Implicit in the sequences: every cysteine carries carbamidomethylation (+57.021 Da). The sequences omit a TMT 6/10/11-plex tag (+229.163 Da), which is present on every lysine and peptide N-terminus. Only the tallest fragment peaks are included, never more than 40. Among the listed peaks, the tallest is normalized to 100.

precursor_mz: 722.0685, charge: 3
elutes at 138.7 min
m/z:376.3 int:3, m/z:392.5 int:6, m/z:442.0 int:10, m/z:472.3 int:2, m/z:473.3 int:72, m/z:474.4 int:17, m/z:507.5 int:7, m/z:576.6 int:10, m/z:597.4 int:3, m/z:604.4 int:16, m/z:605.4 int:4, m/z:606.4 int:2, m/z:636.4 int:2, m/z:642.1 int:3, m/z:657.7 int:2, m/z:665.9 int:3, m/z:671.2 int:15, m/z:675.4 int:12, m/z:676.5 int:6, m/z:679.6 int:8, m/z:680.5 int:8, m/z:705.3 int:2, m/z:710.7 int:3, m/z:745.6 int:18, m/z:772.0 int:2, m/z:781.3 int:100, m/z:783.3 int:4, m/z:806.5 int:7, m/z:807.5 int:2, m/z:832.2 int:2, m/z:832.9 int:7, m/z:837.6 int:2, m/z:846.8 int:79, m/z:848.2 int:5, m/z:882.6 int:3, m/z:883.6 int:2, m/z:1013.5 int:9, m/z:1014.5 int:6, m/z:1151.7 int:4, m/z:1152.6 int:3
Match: GHLVFVMPTFMAMPK
Chance of being right: 0.99
Modifications: only the fixed ones | Elemental formula: C96[13C]8H164N20[15N]2O21S3 | Monoisotopic mass: 2163.1813 Da | Error: +1.1 ppm | Backbone bonds with an ion: 9 of 14 | Protein match: HECT E3 ubiquitin ligase (PAPYR_11101, A0ABQ8U8Q8) | Protein positions: 2139-2153 | Precursor neutral mass: 2163.184 Da | Order not fixed by the main ion series: G1-V4, P8-F10
Ions assigned: 376.3 [y1], 392.5 [b5++], 442.0 [b6++], 473.3 [y2], 474.4 [y2 13C], 507.5 [b7++], 576.6 [y8++], 597.4 [b9-H2O++], 604.4 [y3], 605.4 [y3 13C], 636.4 [b4], 642.1 [y9++], 671.2 [b10-H2O++], 675.4 [y4], 676.5 [y4 13C], 745.6 [b11++], 781.3 [b12++], 806.5 [y5], 807.5 [y5 13C], 846.8 [b13++], 882.6 [b6], 883.6 [b6 13C], 1013.5 [b7], 1014.5 [b7 13C], 1151.7 [y8], 1152.6 [y8 13C]

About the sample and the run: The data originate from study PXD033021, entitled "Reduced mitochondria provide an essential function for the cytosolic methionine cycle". The sample analysed here came from Paratrimastix pyriformis. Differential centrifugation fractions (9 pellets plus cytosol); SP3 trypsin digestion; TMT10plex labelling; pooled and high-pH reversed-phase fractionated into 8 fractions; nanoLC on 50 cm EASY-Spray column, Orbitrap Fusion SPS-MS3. The sample: material: cells; tmt channels: differential centrifugation subcellular fractions (LOPIT). Proteins were subjected to digestion with trypsin. Spectra from Orbitrap Fusion, fragmentation method CID. Fragment tolerance: 0.5 m/z.